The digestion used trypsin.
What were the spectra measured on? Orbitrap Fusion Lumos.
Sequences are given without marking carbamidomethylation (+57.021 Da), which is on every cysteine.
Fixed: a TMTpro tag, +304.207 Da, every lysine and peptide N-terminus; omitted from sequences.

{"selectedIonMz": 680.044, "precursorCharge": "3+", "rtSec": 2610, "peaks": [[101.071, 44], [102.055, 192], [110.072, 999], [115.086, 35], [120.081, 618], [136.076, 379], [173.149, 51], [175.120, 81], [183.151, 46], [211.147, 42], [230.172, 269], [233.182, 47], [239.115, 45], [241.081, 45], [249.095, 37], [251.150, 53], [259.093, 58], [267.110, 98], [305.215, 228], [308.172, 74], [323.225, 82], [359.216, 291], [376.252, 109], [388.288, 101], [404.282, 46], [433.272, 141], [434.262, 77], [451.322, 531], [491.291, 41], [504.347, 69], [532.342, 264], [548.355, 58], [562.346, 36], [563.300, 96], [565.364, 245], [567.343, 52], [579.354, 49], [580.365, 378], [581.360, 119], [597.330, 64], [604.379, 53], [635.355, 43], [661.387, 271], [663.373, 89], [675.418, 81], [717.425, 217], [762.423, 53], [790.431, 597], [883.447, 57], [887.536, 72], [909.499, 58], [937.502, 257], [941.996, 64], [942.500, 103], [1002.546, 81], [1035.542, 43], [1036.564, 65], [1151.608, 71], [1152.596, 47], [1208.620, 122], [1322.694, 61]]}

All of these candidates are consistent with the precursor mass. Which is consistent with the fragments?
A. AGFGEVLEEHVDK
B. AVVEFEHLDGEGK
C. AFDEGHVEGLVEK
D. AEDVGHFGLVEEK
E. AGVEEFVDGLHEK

Choice E, AGVEEFVDGLHEK. b and y ion matches: 3 for A, 2 for B, 3 for C, 3 for D and 15 for E.

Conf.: firm, 99%
Labelled peaks: 451.322 y1 | 580.365 y2 | 717.425 y3 | 359.216 y3 2+ | 887.536 y5 | 1002.546 y6 | 376.252 b1 | 433.272 b2 | 532.342 b3 | 661.387 b4 | 790.431 b5 | 937.502 b6 | 1036.564 b7 | 1151.608 b8 | 1208.620 b9 | 562.346 y2-H2O | 504.347 a3 | 909.499 a6 | 239.115 internal HE-CO | 241.081 internal EE-H2O | 251.150 internal LH | 259.093 internal EE | 267.110 internal HE | 308.172 internal GLH | 102.055 E immonium | 110.072 H immonium | 120.081 F immonium | 305.215 intact tag